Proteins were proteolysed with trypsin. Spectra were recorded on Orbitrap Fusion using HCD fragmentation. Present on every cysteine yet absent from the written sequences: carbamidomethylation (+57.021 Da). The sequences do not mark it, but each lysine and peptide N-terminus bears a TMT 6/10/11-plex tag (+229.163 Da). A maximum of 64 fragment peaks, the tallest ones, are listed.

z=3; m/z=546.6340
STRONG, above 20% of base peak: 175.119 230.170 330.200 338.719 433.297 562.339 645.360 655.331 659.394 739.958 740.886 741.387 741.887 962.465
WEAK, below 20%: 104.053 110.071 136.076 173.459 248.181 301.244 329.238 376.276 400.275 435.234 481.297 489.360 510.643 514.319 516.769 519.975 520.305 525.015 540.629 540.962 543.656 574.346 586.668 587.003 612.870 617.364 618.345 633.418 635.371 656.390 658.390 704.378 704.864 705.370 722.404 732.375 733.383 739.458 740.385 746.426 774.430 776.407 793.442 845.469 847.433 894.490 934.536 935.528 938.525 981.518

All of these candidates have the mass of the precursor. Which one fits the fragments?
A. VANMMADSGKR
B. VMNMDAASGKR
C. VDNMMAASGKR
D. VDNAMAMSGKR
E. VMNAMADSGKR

Option A: VANMMADSGKR.

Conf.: 0.99
What each peak is: 175.119 y1 +R; 338.719 y4^2 +SGK; 655.331 y10^2; 329.238 b1 +V; 400.275 b2 +A; 514.319 b3 +N; 645.360 b4 +M; 776.407 b5 +M; 847.433 b6 +A; 962.465 b7 +D; 774.430 y5-NH3; 845.469 y6-NH3; 301.244 a1; 617.364 a4; 540.629 precursor-H2O^3; 540.962 precursor-NH3^3; 104.053 imm M; 230.170 whole tag